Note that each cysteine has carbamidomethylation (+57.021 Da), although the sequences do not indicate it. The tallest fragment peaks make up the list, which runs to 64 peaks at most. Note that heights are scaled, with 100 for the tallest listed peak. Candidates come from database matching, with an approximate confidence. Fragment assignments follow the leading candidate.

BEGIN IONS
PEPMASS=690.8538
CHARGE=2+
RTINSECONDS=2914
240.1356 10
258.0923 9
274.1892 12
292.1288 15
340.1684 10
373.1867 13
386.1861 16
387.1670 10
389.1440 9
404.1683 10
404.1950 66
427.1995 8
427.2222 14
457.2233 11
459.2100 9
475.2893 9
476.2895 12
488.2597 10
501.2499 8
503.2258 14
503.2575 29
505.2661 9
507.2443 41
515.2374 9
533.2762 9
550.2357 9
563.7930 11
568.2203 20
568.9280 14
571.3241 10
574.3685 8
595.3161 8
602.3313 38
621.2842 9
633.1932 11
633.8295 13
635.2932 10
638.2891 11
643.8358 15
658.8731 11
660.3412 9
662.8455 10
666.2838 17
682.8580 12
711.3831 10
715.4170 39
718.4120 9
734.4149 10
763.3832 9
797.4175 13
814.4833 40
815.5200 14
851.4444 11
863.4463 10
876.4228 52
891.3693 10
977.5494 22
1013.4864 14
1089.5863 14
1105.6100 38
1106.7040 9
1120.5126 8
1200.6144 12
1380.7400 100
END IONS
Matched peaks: 404.1950 y3, 503.2575 y4, 602.3313 y5, 715.4170 y6, 814.4833 y7, 977.5494 y8, 1105.6100 y9, 666.2838 b5, 386.1861 y3-H2O, 387.1670 y3-NH3, 258.0923 b2-H2O, 503.2258 b4-CH4SO, 1120.5126 b9-NH3, 475.2893 internal YVLV
Ranked matches:
1. M[Oxidation]QQYVLVVCPK (99%)
Mods: oxidation on M1
Elemental formula: C61H101N15O17S2
Precursor error: -0.8 ppm
Matched intensity: 33%
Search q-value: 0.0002
Precursor neutral mass: 1379.693 Da

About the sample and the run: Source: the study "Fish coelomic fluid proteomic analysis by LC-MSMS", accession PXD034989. Protease used: trypsin. These spectra were measured on timsTOF Pro.